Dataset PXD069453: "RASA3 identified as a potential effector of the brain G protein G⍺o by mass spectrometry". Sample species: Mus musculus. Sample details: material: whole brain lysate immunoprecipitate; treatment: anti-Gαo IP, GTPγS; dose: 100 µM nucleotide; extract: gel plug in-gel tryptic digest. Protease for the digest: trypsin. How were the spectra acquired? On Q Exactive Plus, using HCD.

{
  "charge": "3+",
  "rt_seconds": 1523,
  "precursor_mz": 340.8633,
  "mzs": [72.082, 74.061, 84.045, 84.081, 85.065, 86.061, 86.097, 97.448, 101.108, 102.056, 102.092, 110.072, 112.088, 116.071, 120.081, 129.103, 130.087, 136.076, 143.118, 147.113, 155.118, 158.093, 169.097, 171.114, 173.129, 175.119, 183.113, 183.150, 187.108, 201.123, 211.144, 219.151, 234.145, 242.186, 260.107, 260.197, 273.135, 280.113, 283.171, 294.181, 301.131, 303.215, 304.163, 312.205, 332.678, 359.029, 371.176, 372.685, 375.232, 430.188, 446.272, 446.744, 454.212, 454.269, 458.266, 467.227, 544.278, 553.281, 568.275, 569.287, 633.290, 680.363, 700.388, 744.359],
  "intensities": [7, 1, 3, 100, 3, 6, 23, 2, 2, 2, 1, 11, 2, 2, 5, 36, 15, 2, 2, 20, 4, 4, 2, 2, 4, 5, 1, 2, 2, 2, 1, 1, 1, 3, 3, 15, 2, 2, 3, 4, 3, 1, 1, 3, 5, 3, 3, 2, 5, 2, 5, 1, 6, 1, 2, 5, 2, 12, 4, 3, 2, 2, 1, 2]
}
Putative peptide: KKLEM[Oxidation]DLK, probability 0.55; alternatively KKM[Oxidation]EIDLK, probability 0.40
Observed mass: 1019.568 Da
Peak identities for the first candidate:
  84.08 immonium K-NH3
  129.10 b2++
  86.10 immonium L/I
  147.11 y1
  130.09 y1-NH3
  260.20 y2
  84.05 immonium E-H2O
  242.19 y2-H2O
  633.29 y5-H2O
  102.06 immonium E
  101.11 a1
  372.69 b6-NH3++
  744.36 b6-NH3
  446.74 y7++
  700.39 y6-CH4SO
  74.06 y1++